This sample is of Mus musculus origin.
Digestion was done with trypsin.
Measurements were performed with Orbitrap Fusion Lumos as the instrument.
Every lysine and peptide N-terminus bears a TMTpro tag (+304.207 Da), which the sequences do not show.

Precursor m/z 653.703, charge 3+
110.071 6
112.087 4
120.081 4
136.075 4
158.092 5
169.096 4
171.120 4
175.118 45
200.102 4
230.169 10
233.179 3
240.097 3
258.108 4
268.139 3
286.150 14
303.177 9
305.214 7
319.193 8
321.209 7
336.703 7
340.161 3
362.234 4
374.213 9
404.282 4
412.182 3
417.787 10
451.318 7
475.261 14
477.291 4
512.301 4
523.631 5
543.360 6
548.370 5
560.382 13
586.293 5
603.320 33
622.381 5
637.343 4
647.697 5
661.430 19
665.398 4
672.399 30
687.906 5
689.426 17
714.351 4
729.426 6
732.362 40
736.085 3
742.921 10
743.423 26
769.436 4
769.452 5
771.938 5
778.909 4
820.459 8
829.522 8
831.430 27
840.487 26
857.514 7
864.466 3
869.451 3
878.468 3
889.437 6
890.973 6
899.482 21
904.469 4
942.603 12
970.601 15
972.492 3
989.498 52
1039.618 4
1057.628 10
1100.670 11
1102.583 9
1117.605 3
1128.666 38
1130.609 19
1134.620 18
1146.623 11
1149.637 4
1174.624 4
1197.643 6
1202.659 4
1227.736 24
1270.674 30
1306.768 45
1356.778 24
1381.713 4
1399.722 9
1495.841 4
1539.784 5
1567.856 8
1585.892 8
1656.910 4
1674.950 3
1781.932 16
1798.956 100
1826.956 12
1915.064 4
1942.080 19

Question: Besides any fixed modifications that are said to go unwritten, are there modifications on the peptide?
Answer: No, none to report.

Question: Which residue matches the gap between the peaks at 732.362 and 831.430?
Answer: The gap is 99.068, which matches valine (V), residue mass 99.068.

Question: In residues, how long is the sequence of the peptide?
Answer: Residue count: 15.

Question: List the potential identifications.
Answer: VREPAISAVEQTAQR - 0.99

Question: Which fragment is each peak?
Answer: 989.50 -> y9; 175.12 -> y1; 732.36 -> y6; 1128.67 -> b8; 603.32 -> y5; 672.40 -> b3-NH3; 1270.67 -> y12; 831.43 -> y7; 840.49 -> b5-NH3; 1356.78 -> b10; 1227.74 -> b9; 661.43 -> a3; 689.43 -> b3; 970.60 -> b6; 286.15 -> y2-NH3; 475.26 -> y4; 560.38 -> b2; 942.60 -> a6; 1100.67 -> a8; 1057.63 -> b7; 742.92 -> b11++; 1102.58 -> y10; 1399.72 -> y13; 374.21 -> y3; 303.18 -> y2; 1585.89 -> b12; 829.52 -> a5; 305.21 -> intact tag; 857.51 -> b5; 336.70 -> b3-NH3++; 543.36 -> b2-NH3; 586.29 -> y5-NH3; 769.45 -> b4-NH3; 647.70 -> prec-H2O+++; 158.09 -> y1-NH3; 200.10 -> int(AQ); 404.28 -> b1; 112.09 -> immonium R-NH3; 258.11 -> int(EQ); 477.29 -> b6-NH3++; 1656.91 -> b13; 1039.62 -> b7-H2O; 714.35 -> y6-H2O; 1381.71 -> y13-H2O; 169.10 -> int(PA); 240.10 -> int(EQ-H2O)